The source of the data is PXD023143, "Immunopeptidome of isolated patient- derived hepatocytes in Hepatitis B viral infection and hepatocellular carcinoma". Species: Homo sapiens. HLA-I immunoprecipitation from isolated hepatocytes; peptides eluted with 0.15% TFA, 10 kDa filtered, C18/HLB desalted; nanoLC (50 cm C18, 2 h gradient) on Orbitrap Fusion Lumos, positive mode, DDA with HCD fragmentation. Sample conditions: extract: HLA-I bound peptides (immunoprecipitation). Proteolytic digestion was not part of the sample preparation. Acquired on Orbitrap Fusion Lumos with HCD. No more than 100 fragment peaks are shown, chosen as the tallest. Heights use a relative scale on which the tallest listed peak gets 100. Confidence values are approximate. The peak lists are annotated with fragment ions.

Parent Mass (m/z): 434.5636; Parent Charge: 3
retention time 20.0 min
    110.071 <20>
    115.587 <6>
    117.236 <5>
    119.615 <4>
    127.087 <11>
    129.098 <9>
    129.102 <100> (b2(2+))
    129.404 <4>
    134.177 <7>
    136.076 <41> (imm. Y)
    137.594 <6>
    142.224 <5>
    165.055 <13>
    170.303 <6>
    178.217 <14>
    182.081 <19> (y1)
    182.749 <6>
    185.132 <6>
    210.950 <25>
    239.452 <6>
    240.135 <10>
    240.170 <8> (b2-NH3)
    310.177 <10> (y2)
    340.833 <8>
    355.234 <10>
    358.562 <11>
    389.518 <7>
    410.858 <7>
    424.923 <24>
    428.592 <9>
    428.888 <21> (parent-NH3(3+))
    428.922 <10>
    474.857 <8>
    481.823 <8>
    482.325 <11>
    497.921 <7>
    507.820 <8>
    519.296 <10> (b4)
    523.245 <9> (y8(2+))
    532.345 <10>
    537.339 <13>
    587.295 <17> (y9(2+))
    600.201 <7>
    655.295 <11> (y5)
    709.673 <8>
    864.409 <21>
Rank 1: KKFDKESEKY
Probability: 99%
PTMs: none
Elemental formula: C59H92N14O19
Calculated monoisotopic mass: 1300.6663 Da
Intensity explained: 41%
Backbone bonds with an ion: 6 of 9
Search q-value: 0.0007
From protein: Rho GTPase-activating protein 42 (ARHGAP42, A6NI28)
Organism: Homo sapiens
Neutral mass: 1300.669 Da
Residues the ladder does not order: F3-D4, E6-E8